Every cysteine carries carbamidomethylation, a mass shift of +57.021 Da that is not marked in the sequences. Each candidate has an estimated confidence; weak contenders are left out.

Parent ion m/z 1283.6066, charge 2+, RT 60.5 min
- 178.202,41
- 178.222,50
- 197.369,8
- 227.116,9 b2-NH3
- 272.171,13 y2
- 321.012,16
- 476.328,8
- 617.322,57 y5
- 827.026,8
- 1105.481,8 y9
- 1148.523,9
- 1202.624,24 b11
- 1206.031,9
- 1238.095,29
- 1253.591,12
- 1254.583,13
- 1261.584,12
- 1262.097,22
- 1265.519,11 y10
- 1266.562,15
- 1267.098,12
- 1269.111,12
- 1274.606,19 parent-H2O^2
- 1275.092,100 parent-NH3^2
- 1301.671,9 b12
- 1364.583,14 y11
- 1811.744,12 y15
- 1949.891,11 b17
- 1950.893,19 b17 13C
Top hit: SRLLATLCSAEVCQCAEGKCPR, 0.90
Modifications: only the fixed ones | Chemical formula: C102H176N34O35S4 | Monoisotopic mass: 2565.1920 Da | Error: +2.6 ppm | Intensity explained: 52% | Backbone bonds with an ion: 6 of 21 | Observed mass: 2565.199 Da

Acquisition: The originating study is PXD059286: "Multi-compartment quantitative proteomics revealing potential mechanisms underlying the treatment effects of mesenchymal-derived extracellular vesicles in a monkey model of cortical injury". The sample was prepared from Macaca mulatta. Proteins were subjected to digestion with trypsin. Spectra were acquired by HCD fragmentation; the instrument was Orbitrap Fusion Lumos.